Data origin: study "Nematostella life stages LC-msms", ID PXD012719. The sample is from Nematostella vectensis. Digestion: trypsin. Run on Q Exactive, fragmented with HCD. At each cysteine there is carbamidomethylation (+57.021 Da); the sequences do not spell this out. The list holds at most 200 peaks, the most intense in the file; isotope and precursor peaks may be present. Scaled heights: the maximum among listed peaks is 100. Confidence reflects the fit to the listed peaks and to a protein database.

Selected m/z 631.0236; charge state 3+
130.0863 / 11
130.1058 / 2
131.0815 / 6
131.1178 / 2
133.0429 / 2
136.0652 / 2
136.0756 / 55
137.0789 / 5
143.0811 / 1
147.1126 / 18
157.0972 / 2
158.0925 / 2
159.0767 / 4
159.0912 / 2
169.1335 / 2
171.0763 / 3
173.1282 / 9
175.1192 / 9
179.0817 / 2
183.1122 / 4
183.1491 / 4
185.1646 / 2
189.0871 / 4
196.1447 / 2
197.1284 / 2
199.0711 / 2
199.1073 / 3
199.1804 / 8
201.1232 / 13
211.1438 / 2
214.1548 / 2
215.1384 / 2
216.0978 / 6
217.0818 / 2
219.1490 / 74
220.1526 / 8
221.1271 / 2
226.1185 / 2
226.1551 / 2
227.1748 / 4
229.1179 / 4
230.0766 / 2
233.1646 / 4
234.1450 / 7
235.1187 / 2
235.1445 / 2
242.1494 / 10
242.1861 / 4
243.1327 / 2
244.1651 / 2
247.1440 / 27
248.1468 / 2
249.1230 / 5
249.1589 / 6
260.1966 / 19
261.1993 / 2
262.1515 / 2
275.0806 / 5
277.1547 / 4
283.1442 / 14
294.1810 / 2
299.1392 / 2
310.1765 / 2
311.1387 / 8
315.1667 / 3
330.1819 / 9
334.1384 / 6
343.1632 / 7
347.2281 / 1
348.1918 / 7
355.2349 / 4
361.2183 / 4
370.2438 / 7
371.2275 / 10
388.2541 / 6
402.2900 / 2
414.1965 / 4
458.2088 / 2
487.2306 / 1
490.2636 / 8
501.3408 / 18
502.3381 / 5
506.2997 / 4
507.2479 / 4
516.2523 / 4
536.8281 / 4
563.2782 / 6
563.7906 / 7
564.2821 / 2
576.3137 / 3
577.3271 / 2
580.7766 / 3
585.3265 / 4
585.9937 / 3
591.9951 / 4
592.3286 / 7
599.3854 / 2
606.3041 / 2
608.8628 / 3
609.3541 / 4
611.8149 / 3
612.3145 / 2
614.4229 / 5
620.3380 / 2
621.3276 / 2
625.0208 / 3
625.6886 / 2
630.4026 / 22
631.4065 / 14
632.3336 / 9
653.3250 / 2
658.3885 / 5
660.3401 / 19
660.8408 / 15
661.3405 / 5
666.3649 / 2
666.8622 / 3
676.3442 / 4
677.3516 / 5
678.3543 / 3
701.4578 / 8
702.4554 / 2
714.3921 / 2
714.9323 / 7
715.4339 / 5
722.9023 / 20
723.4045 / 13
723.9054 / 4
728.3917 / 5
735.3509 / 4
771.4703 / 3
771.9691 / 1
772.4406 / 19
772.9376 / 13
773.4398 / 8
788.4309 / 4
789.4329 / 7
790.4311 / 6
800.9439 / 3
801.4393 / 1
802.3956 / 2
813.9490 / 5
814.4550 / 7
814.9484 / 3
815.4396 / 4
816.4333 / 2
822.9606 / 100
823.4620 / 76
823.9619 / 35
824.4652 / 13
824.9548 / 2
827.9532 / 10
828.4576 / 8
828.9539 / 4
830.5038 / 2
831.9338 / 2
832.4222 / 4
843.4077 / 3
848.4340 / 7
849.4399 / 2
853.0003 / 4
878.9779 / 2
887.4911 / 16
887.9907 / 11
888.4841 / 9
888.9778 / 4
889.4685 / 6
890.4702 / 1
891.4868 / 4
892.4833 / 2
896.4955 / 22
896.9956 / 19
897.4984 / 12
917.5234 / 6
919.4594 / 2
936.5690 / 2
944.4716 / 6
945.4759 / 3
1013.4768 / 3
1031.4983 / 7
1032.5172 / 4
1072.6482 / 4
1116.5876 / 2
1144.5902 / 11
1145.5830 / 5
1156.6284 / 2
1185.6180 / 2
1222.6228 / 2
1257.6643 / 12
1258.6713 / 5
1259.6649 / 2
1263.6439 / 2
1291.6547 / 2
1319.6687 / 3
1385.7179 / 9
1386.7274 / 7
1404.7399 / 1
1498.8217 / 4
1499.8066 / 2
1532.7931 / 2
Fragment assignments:
mz,ion
130.0863,y1-17
147.1126,y1
173.1282,internal-TV-28
183.1122,internal-TV-18
189.0871,internal-ES-28
199.0711,internal-ES-18
199.1804,internal-IL-28
201.1232,internal-TV
214.1548,internal-LQ-28
217.0818,internal-ES
219.1490,a2
220.1526,a2+i
221.1271,internal-FT-28
227.1748,internal-IL
242.1494,internal-LQ
242.1861,y2-18
247.1440,b2
248.1468,b2+i
249.1230,internal-FT
260.1966,y2
261.1993,y2+i
330.1819,b3-18
348.1918,b3
355.2349,internal-ILQ
370.2438,y3-18
371.2275,y3-17
388.2541,y3
501.3408,y4
614.4229,y5
625.0208,parent-18(3+)
666.3649,y11(2+)
701.4578,y6
702.4554,y6+i
714.3921,y12-17(2+)
722.9023,y12(2+)
723.4045,y12(2+)+i
723.9054,y12(2+)+2i
772.4406,y13(2+)
772.9376,y13(2+)+i
773.4398,y13(2+)+2i
813.9490,y14-18(2+)
814.4550,y14-17(2+)
822.9606,y14(2+)
823.4620,y14(2+)+i
823.9619,y14(2+)+2i
824.4652,y14(2+)+3i
830.5038,y7
887.4911,y15-18(2+)
887.9907,y15-18(2+)+i
896.4955,y15(2+)
896.9956,y15(2+)+i
897.4984,y15(2+)+2i
917.5234,y8
Assignment: VFTVLREESESILQLK (99%)
Calculated monoisotopic mass: 1890.0462 Da
Intensity explained: 52%
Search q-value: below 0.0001
Probable co-eluting peptide: KTGGLYPAPLTIIECVR [z=3] - y1 175.1192, b6 620.3380, y5 676.3442, b8 788.4309, y6 789.4329, y7 890.4702